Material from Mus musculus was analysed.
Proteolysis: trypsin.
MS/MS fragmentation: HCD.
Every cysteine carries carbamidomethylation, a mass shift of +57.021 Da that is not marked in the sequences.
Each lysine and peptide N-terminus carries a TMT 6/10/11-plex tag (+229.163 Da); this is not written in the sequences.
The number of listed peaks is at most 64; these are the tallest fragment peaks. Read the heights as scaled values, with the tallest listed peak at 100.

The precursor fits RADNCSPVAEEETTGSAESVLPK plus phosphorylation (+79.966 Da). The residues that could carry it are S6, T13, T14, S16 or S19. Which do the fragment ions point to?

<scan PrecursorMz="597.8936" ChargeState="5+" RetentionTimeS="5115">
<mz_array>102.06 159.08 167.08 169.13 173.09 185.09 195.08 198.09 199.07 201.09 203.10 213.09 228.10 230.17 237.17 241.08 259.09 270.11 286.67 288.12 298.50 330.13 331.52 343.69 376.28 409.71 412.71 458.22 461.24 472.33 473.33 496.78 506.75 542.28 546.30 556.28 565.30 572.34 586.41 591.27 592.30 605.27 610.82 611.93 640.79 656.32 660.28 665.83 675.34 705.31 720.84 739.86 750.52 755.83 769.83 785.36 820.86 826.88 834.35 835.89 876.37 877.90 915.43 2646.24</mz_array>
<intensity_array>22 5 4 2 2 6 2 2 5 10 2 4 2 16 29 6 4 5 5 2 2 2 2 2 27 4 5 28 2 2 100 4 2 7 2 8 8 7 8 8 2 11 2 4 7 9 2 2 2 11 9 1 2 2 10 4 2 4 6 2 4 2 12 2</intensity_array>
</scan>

Answer: S6 (RADNCS[Phospho]PVAEEETTGSAESVLPK). Take b8^2 at 605.27, b10^2 at 705.31 and b11^2 at 769.83: this evidence fits S6 and not T13. A fit to b8^2 at 605.27, b10^2 at 705.31 and b11^2 at 769.83 is obtained with S6 and not with T14. It is S6, and not S16, that fits b8^2 at 605.27, b10^2 at 705.31 and b11^2 at 769.83.

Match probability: 99%
Peaks accounted for: 102.06 = immonium E, 159.08 = int(TG), 173.09 = int(AE-CO), 185.09 = int(TT-H2O), 201.09 = int(AE), 203.10 = int(TT), 230.17 = tag ion, 237.17 = y2^2, 241.08 = int(EE-H2O), 259.09 = int(EE), 270.11 = int(SAE-H2O), 286.67 = b3^2, 288.12 = int(SAE), 330.13 = int(AEE), 343.69 = b4^2, 376.28 = y1, 458.22 = b6-H3PO4^2, 473.33 = y2, 506.75 = b7-H3PO4^2, 556.28 = b8-H3PO4^2, 572.34 = b3, 586.41 = y3, 605.27 = b8^2, 640.79 = b9^2, 656.32 = b10-H3PO4^2, 705.31 = b10^2, 720.84 = b11-H3PO4^2, 769.83 = b11^2, 785.36 = b12-H3PO4^2, 834.35 = b12^2, 835.89 = b13-H3PO4^2, 876.37 = b13-NH3^2, 915.43 = b6-H3PO4